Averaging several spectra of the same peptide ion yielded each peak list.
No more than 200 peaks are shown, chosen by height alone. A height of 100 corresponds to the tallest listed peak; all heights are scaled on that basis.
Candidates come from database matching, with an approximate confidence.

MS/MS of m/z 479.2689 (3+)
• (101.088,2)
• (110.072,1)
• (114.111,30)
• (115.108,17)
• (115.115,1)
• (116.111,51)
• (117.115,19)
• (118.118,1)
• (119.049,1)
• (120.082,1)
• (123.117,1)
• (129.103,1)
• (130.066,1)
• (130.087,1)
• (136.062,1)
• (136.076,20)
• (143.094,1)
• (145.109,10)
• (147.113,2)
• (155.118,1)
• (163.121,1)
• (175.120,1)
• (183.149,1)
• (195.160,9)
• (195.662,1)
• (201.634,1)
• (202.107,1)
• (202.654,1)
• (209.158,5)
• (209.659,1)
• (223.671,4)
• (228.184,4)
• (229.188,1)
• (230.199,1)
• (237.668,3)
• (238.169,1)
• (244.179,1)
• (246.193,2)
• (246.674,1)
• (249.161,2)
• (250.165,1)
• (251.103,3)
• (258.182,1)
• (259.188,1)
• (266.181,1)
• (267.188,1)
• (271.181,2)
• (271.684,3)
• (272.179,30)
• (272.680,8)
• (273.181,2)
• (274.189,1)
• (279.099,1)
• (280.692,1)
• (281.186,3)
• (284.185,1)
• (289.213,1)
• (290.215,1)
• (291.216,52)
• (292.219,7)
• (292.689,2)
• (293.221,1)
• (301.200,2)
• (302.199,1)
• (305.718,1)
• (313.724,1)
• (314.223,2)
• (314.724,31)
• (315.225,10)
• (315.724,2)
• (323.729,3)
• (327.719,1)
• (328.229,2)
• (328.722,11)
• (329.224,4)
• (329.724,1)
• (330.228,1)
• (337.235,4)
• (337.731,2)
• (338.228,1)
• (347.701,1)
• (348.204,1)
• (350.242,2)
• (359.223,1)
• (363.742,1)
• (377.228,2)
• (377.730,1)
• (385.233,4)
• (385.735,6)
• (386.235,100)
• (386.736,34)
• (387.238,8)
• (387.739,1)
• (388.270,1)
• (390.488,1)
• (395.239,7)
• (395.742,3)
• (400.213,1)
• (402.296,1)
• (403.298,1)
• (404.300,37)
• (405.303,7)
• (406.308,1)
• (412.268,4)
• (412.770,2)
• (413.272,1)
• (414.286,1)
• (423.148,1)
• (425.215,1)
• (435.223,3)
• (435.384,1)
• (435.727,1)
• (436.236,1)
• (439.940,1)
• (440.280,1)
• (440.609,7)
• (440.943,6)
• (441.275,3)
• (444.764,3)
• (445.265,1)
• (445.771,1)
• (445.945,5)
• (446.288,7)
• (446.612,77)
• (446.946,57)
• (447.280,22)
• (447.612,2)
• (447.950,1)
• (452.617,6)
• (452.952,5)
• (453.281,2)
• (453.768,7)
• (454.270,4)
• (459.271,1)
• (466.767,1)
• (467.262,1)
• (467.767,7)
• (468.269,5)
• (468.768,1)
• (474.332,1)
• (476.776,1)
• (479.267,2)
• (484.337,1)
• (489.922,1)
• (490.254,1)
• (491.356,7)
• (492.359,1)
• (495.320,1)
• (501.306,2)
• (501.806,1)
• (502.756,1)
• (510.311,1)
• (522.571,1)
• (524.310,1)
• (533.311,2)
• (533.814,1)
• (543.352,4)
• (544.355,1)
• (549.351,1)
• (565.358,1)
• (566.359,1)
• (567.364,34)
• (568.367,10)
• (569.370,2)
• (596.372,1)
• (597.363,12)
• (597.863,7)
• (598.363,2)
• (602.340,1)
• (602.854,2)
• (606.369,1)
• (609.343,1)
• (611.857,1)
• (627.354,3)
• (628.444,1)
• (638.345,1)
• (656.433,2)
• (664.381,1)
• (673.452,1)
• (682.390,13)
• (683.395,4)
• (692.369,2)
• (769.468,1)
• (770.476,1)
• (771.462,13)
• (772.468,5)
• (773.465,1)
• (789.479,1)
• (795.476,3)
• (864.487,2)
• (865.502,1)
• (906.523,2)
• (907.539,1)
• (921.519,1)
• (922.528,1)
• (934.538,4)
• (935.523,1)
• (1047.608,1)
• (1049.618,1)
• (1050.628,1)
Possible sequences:
1. [iTRAQ4plex]-K[iTRAQ4plex]GS[Phospho]LDYLK[iTRAQ4plex]: 0.99
PTMs: an iTRAQ 4-plex tag on the N-terminus, an iTRAQ 4-plex tag on K1, phosphorylation on S3 and an iTRAQ 4-plex tag on K8 | Formula: C54[13C]9H107N13[15N]3O19P | Theoretical neutral mass: 1434.7849 Da | Protein: Leucine zipper protein 1 (Luzp1, Q8R4U7)
Ions assigned: 114.111 tag reporter, 115.108 tag reporter, 115.115 tag reporter, 116.111 tag reporter, 117.115 tag reporter, 118.118 tag reporter 13C, 136.076 immonium Y, 145.109 cleaved tag, 202.654 y2++, 209.158 b1++, 209.659 b1++ 13C, 237.668 b2++, 238.169 b2++ 13C, 251.103 int DY-CO, 272.179 b3-H3PO4++, 272.680 b3-H3PO4++ 13C, 273.181 b3-H3PO4++ 13C2, 274.189 y1-NH3+, 279.099 int DY, 284.185 y3++, 291.216 y1+, 292.219 y1+ 13C, 293.221 y1+ 13C2, 328.722 b4-H3PO4++, 329.224 b4-H3PO4++ 13C, 329.724 b4-H3PO4++ 13C2, 330.228 b4-H3PO4++ 13C3, 386.235 b5-H3PO4++, 386.736 b5-H3PO4++ 13C, 387.238 b5-H3PO4++ 13C2, 387.739 b5-H3PO4++ 13C3, 404.300 y2+, 405.303 y2+ 13C, 406.308 y2+ 13C2, 435.223 b5++, 435.727 b5++ 13C, 436.236 b5++ 13C2, 446.612 prec-H3PO4+++, 446.946 prec-H3PO4+++ 13C, 447.280 prec-H3PO4+++ 13C2, 447.612 prec-H3PO4+++ 13C3, 467.767 b6-H3PO4++, 468.269 b6-H3PO4++ 13C, 468.768 b6-H3PO4++ 13C2, 474.332 b2+, 479.267 prec+++, 524.310 b7-H3PO4++, 543.352 b3-H3PO4+, 544.355 b3-H3PO4+ 13C, 549.351 y3-H2O+, 567.364 y3+, 568.367 y3+ 13C, 569.370 y3+ 13C2, 656.433 b4-H3PO4+, 664.381 y4-H2O+, 682.390 y4+, 683.395 y4+ 13C, 771.462 b5-H3PO4+, 772.468 b5-H3PO4+ 13C, 773.465 b5-H3PO4+ 13C2, 795.476 y5+, 921.519 y7-H3PO4+, 922.528 y7-H3PO4+ 13C, 1047.608 b7-H3PO4+

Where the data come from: The sample originates from Mus musculus. These are HCD spectra.